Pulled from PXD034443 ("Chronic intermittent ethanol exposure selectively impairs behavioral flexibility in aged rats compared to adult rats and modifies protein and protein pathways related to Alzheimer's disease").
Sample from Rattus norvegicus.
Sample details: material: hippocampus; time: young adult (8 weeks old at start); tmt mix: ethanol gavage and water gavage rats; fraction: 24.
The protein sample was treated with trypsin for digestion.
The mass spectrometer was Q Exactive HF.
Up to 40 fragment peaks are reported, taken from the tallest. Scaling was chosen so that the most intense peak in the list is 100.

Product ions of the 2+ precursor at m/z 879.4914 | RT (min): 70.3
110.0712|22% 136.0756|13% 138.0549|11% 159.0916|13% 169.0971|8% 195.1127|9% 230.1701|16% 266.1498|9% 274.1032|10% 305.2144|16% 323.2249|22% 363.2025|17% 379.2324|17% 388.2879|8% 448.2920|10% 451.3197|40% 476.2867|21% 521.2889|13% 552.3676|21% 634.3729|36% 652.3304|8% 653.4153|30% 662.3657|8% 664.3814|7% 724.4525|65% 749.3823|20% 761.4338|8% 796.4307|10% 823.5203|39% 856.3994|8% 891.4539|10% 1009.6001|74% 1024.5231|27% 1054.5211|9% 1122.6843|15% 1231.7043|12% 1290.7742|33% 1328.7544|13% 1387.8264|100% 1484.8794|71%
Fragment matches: {"1387.8264": "y10", "1009.6001": "y6", "1484.8794": "y11", "724.4525": "y4", "451.3197": "y1", "823.5203": "y5", "1290.7742": "y9", "653.4153": "y3", "552.3676": "y2", "476.2867": "PPPAI internal", "749.3823": "b8", "379.2324": "PPAI internal", "363.2025": "PPPA internal", "305.2144": "whole tag", "1122.6843": "y7", "159.0916": "imm. W", "274.1032": "b3", "195.1127": "PP internal", "266.1498": "PPA internal", "662.3657": "PPPAIW internal", "169.0971": "PA internal", "664.3814": "PPAIWV internal"}
Best hit: SADPPPAIWVATTK[+304.2071]
P(correct): 99%
Modified residues: a TMTpro tag on K14; Chemical formula: C75[13C]7H129N17[15N]2O23; Theoretical neutral mass: 1756.9684 Da; Precursor error: -0.1 ppm; Source protein: WD repeat-containing protein 48 (Wdr48, A6I3Y0); Residues: 305-318; Species: Rattus norvegicus; Measured neutral mass: 1756.968 Da; Order taken from the database: S1-D3, P6-A7